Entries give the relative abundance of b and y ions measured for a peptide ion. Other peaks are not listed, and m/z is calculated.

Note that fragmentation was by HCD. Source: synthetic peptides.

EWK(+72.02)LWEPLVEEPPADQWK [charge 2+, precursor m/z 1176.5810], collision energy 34
147.113 8 y1+
316.129 11 b2+
333.192 4 y2+
461.251 3 y3+
516.245 42 b3+
576.278 7 y4+
629.329 9 b4+
744.367 14 y6+
756.374 4 b11++
815.409 5 b5+
841.420 100 y7+
944.451 7 b6+
970.463 9 y8+
1099.505 9 y9+
1408.711 27 y12+
1537.753 4 y13+

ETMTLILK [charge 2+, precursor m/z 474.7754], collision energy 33
147.113 78 y1+
231.098 11 b2+
260.197 100 y2+
362.138 32 b3+
373.281 54 y3+
486.365 52 y4+
587.413 94 y5+
718.453 56 y6+
819.501 8 y7+

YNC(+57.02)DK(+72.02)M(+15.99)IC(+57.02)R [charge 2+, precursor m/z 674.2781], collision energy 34
175.119 91 y1+
278.114 76 b2+
592.746 31 y8++
1184.486 100 y8+

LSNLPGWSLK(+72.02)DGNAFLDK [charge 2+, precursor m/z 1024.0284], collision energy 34
147.113 39 y1+
201.123 29 b2+
262.140 30 y2+
315.166 100 b3+
375.224 19 y3+
428.250 22 b4+
522.292 24 y4+
593.329 19 y5+
764.394 65 y7+
810.407 30 y14++
879.421 50 y8+
1079.537 45 y9+
1192.621 22 y10+
1279.653 51 y11+
1465.732 12 y12+
1522.754 18 y13+
1619.806 87 y14+

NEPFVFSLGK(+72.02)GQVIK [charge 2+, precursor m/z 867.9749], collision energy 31
147.113 24 y1+
244.093 46 b2+
260.197 38 y2+
341.146 21 b3+
359.265 7 y3+
487.324 7 y4+
544.345 26 y5+
587.282 8 b5+
744.461 1 y6+
746.432 12 y13++
801.483 94 y7+
914.567 29 y8+
934.467 6 b8+
1001.599 89 y9+
1148.667 100 y10+
1191.604 2 b10+
1247.736 34 y11+
1394.804 17 y12+
1491.857 17 y13+

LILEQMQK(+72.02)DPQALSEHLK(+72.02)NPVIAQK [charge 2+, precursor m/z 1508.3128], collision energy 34
147.113 17 y1+
227.175 77 b2+
275.171 19 y2+
340.259 31 b3+
346.208 77 y3+
459.293 66 y4+
469.302 40 b4+
597.361 34 b5+
655.414 100 y6+
728.401 28 b6+
769.457 42 y7+
969.573 17 y8+
980.529 9 y17++
1082.657 16 y9+
1171.603 15 b9+
1219.716 15 y10+
1435.790 21 y12+
1845.023 30 y16+

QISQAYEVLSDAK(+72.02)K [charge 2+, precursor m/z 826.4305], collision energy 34
147.113 30 y1+
242.150 48 b2+
329.182 29 b3+
347.229 72 y2+
418.266 54 y3+
457.241 3 b4+
528.278 6 b5+
533.293 31 y4+
620.325 100 y5+
733.409 78 y6+
762.401 4 y13++
832.477 64 y7+
961.520 55 y8+
1124.583 81 y9+
1195.620 65 y10+
1305.632 30 b12+
1323.679 13 y11+
1410.711 89 y12+

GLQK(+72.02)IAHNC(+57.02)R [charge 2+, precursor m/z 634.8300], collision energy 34
171.113 30 b2+
175.119 100 y1+
299.171 34 b3+
342.208 6 b6++
385.690 6 y6++
499.287 37 b4+
612.372 6 b5+

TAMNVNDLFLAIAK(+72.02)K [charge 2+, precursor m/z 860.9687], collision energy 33
147.113 75 y1+
173.092 88 b2+
304.133 18 b3+
347.229 100 y2+
418.175 39 b4+
418.266 89 y3+
517.244 24 b5+
531.350 60 y4+
602.387 73 y5+
715.471 59 y6+
859.398 14 b8+
862.540 53 y7+
975.624 29 y8+
1090.651 29 y9+
1204.694 80 y10+
1303.762 33 y11+
1417.805 27 y12+

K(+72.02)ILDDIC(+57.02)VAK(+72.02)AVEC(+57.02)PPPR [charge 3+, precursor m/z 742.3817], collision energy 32
175.119 57 y1+
233.642 9 y4++
313.658 8 y5++
314.207 16 b2+
369.224 24 y3+
427.292 3 b3+
427.713 1 y7++
466.277 100 y4+
515.268 3 b8++
542.318 2 b4+
563.290 11 y9++
650.844 3 b10++
755.350 3 y6+
770.429 25 b6+
784.900 3 y13++
880.434 2 b14++
925.456 1 y8+
930.460 4 b7+
1013.011 1 y17++
1029.529 7 b8+
1100.566 1 b9+
1196.609 1 y10+

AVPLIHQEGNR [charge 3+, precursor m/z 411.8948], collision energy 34
171.113 25 b2+
175.119 46 y1+
289.162 2 y2+
346.183 40 y3+
370.675 100 y6++
427.217 21 y7++
475.226 39 y4+
483.759 14 y8++
532.286 7 y9++
603.284 80 y5+
740.343 94 y6+
853.427 37 y7+
966.512 11 y8+

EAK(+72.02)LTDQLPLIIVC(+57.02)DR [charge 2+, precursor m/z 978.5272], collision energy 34
175.119 76 y1+
201.087 2 b2+
290.146 7 y2+
401.203 100 b3+
514.287 8 b4+
615.335 3 b5+
858.420 7 b7+
971.504 12 b8+

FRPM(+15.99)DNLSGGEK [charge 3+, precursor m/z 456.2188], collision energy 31
147.113 43 y1+
195.603 1 y4++
239.119 4 y5++
274.636 4 b4++
276.155 7 y2+
295.661 1 y6++
304.177 37 b2+
332.150 13 b5++
333.177 13 y3+
389.171 11 b6++
390.198 54 y4+
445.713 10 b7++
477.230 100 y5+
489.229 4 b8++
532.240 10 y10++
548.265 10 b4+
590.314 22 y6+
610.290 3 y11++
663.292 17 b5+
704.357 4 y7+
777.335 29 b6+
819.384 2 y8+
890.419 4 b7+
966.420 1 y9+